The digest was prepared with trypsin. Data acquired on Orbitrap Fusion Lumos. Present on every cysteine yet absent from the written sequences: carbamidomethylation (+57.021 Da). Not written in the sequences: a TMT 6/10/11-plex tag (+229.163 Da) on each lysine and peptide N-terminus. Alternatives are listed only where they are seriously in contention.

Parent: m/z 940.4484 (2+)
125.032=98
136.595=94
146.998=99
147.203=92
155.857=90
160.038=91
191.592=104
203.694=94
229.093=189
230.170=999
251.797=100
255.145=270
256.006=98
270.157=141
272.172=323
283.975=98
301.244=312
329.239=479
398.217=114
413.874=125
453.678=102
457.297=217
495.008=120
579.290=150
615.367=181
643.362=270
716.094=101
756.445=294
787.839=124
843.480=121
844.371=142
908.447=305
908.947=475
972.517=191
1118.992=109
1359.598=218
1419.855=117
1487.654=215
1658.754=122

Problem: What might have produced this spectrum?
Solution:
  VQGELSESNCGAM[Oxidation]PR	0.99

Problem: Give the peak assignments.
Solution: 230.170: tag ion, 255.145: y2-NH3, 272.172: y2, 301.244: a1, 329.239: b1, 457.297: b2, 615.367: a4, 643.362: b4, 756.445: b5, 843.480: b6, 844.371: y8-CH4SO, 908.447: prec-CH4SO(2+), 908.947: prec-CH4SO(2+) isotope, 972.517: b7, 1359.598: y13-CH4SO, 1487.654: y14-CH4SO

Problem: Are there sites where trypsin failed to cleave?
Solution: No.

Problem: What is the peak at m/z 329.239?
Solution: The peak at m/z 329.239 is the ion b1, which here means the first residue (V), charge 1+.

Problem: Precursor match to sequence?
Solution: Referenced to the computed m/z of 940.4456, the error is +3.0 ppm.